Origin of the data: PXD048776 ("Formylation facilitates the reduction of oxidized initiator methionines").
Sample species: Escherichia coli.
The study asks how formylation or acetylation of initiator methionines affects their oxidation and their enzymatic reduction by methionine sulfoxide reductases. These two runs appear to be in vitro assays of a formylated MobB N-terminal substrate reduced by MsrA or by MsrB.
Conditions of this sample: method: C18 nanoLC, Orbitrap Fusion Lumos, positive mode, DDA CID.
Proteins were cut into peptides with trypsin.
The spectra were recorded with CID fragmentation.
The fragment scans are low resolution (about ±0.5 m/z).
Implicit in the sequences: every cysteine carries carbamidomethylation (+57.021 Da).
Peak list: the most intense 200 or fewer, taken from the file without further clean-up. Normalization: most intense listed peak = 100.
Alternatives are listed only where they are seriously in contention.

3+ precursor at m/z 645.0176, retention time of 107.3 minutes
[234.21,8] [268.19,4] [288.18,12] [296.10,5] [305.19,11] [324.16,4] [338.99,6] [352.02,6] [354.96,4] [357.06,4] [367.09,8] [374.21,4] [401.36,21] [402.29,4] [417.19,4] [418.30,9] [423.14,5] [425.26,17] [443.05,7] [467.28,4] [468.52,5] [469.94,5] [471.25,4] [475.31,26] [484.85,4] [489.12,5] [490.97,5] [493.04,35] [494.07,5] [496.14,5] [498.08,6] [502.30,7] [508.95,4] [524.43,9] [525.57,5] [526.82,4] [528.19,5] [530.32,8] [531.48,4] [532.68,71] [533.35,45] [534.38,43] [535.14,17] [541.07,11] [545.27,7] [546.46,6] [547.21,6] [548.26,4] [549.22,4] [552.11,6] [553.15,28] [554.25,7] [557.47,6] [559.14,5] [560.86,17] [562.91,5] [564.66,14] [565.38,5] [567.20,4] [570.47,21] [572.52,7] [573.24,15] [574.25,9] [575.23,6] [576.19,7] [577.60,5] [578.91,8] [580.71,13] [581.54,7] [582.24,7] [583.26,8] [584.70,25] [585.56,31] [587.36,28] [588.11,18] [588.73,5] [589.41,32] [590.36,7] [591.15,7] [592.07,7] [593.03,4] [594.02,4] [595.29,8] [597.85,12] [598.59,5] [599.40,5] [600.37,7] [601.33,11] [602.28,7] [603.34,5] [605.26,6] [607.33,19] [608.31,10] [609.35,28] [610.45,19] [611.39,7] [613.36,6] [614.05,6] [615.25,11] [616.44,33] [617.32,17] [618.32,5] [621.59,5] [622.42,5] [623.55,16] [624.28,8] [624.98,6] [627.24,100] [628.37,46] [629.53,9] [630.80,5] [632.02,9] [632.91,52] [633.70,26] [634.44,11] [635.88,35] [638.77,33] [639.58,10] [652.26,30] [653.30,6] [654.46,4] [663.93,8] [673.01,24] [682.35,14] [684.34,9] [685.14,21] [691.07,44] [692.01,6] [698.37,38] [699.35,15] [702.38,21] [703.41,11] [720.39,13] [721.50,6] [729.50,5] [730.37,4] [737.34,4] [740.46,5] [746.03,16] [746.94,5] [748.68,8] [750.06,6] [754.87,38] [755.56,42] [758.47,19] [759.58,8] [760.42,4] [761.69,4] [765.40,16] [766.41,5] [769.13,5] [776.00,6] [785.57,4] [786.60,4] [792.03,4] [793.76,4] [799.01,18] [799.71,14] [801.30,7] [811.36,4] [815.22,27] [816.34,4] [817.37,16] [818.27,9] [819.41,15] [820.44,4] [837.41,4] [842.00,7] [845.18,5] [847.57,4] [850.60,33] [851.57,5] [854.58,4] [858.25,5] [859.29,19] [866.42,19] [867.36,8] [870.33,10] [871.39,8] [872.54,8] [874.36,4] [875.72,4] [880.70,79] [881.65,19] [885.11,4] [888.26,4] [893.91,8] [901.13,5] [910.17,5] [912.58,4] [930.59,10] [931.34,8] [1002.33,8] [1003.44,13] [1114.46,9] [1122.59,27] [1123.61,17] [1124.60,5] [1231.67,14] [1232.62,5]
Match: (pyro)-QLAEQVLTHLDLNGIASK (confident)
Mods: cyclisation to pyroglutamate on the N-terminus
Theoretical neutral mass: 1932.0316 Da
Error: -0.3 ppm
Bonds covered: 14 of 17
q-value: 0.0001
Protein: Arginine--tRNA ligase (argS, Q8XCH2)
Protein positions: 57-74
Species: Escherichia coli
Neutral mass: 1932.031 Da
Annotated peaks:
  234.21 y2
  305.19 y3
  418.30 y4
  475.31 y5
  589.41 y6
  702.38 y7
  817.37 y8
  930.59 y9
  691.07 y13²⁺
  754.87 y14²⁺
  819.41 y15²⁺
  296.10 b3
  425.26 b4
  553.15 b5
  652.26 b6
  765.40 b7
  866.42 b8
  1003.44 b9
  1231.67 b11
  616.44 b11²⁺
  673.01 b12²⁺
  758.47 b14²⁺
  815.22 b15²⁺
  850.60 b16²⁺
  288.18 y3-NH3
  684.34 y7-H2O
  554.25 b5 iso1
  590.36 y6 iso1
  653.30 b6 iso1
  703.41 y7 iso1
  766.41 b7 iso1
  818.27 y8 iso1
  867.36 b8 iso1
  1232.62 b11 iso1